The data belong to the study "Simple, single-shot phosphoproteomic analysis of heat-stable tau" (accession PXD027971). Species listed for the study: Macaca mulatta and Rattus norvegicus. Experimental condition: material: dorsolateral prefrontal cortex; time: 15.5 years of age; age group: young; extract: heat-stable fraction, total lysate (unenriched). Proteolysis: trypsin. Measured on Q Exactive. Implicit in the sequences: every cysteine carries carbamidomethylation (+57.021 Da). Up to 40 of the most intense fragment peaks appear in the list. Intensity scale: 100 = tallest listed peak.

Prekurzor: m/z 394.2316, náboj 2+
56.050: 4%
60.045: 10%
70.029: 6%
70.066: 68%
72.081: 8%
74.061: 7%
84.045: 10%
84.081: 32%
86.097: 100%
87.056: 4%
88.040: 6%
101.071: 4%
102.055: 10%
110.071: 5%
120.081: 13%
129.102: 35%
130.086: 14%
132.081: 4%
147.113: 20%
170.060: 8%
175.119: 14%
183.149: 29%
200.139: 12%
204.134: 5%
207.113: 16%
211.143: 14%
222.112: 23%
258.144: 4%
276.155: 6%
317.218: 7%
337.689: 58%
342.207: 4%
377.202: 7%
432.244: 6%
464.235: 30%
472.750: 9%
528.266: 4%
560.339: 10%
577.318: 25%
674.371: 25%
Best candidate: LPLSTEK 0.99
Formula: C35H62N8O12; Calculated mass: 786.4487 Da; Precursor error: -0.1 ppm; Intensity explained: 75%; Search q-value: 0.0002; Observed mass: 786.449 Da
Peaks accounted for: 86.097 [L/I immonium], 70.066 [P immonium], 337.689 [y6++], 129.102 [y1-H2O], 84.081 [K-NH3 immonium], 464.235 [y4], 183.149 [a2], 577.318 [y5], 674.371 [y6], 147.113 [y1], 130.086 [y1-NH3], 211.143 [b2], 84.045 [E-H2O immonium], 102.055 [E immonium], 60.045 [S immonium], 377.202 [y3], 74.061 [T immonium], 276.155 [y2], 528.266 [int PLSTE], 258.144 [y2-H2O]